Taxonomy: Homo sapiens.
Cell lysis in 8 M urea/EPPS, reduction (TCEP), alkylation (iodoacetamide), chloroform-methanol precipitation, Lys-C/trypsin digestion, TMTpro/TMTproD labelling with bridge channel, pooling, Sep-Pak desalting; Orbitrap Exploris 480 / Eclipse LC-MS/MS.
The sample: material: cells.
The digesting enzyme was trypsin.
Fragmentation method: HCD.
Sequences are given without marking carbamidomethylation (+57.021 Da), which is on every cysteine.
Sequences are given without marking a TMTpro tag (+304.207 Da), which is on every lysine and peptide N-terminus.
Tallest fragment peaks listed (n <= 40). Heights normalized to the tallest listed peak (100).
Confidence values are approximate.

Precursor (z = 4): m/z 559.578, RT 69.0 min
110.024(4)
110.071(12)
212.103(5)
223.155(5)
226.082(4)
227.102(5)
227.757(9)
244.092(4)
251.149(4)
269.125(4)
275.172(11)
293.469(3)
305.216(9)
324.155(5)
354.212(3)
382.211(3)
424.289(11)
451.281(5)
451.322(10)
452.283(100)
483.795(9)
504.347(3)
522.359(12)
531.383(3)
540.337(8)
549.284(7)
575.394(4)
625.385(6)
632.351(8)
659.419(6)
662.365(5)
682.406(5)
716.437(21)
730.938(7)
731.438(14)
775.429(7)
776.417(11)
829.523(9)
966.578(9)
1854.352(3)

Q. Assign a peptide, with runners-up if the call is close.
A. FPPEPNGILHIGHAK
Certainty: 99%

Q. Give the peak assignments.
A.
immonium H 110.071
PN internal 212.103
LH-CO internal 223.155
PE internal 227.102
LH internal 251.149
PNG internal 269.125
whole tag 305.216
PPE internal 324.155
PNGI internal 382.211
a1 424.289
y1 451.322
b1 452.283
y6++ 483.795
y2-H2O 504.347
y2 522.359
y7++ 540.337
y9++ 625.385
PNGILH internal 632.351
y3 659.419
y10++ 682.406
y4 716.437
y11++ 730.938
b4 775.429
y5 829.523
y6 966.578

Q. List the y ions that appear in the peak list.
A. y1, y2, y3, y4, y5, y6, y7, y9, y10 and y11.